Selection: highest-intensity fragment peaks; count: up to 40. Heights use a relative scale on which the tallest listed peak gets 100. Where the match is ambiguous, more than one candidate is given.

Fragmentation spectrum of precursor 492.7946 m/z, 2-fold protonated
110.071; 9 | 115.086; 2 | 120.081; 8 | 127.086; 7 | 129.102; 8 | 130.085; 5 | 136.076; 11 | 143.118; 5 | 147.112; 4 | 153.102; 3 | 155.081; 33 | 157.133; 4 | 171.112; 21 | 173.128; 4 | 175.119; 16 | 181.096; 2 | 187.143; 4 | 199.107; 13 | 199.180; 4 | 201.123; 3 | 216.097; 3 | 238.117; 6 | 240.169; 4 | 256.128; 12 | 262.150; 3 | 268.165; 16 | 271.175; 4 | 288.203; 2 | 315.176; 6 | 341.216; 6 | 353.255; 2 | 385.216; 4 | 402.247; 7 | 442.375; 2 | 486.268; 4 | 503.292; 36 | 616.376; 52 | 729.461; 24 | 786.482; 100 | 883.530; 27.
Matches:
  TPGLITNLR, confident
Modifications: none; Error: -1.8 ppm; Explained intensity: 80%; Protein match: biotin carboxylase (HMPREF9195_00470, A0AA87TFP2); Position in protein: 342-350; Neutral mass: 983.575 Da; Residues the ladder does not order: none
Assigned peaks: 127.086 is PG-CO internal | 155.081 is PG internal | 171.112 is a2 | 175.119 is y1 | 181.096 is b2-H2O | 199.107 is b2 | 216.097 is TN internal | 238.117 is b3-H2O | 256.128 is b3 | 268.165 is PGL internal | 271.175 is y2-NH3 | 288.203 is y2 | 385.216 is y3-NH3 | 402.247 is y3 | 486.268 is y4-NH3 | 503.292 is y4 | 616.376 is y5 | 729.461 is y6 | 786.482 is y7 | 883.530 is y8

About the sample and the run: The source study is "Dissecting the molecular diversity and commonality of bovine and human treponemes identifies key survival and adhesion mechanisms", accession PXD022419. Recorded for this sample: material: cell pellet. The peptides come from proteins digested with trypsin. What were the spectra measured on? Q Exactive.